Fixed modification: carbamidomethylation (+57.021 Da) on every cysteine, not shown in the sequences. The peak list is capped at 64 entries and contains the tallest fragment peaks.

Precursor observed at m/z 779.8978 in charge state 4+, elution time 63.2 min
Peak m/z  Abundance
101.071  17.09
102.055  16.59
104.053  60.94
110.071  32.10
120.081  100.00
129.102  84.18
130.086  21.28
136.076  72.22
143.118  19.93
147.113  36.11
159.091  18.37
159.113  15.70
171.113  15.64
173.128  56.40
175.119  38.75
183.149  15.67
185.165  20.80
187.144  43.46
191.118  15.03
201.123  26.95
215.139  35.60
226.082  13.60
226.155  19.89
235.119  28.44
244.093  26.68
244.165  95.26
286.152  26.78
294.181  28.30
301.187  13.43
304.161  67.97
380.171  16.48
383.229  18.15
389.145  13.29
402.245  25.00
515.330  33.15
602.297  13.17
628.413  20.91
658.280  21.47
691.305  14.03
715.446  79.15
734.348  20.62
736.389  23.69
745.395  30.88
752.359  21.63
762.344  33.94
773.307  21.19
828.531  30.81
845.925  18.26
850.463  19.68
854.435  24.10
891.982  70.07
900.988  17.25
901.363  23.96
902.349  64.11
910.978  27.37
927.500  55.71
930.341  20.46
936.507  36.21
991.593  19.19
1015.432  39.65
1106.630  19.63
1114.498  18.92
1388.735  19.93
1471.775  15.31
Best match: TILQMSLDHHIVTPLTAMVIEN[Ammonia-loss]EAGDER
Probability: 40%
Observed mass: 3115.562 Da
Labelled peaks: 101.071 is imm Q; 102.055 is imm E; 104.053 is imm M; 110.071 is imm H; 175.119 is y1; 187.144 is a2; 215.139 is b2; 244.093 is internal-AGD; 286.152 is y2-H2O; 304.161 is y2; 383.229 is internal-PLTA; 658.280 is y6-H2O; 736.389 is b13-H2O(2+); 745.395 is b13(2+); 773.307 is y7; 850.463 is b15(2+); 891.982 is b16-H2O(2+); 900.988 is b16(2+); 902.349 is y8; 927.500 is b17-H2O(2+); 936.507 is b17(2+); 1015.432 is y9; 1114.498 is y10; 1388.735 is b12; 1471.775 is b13-H2O

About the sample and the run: Enzyme used for proteolysis: trypsin. Measured on Q Exactive HF-X.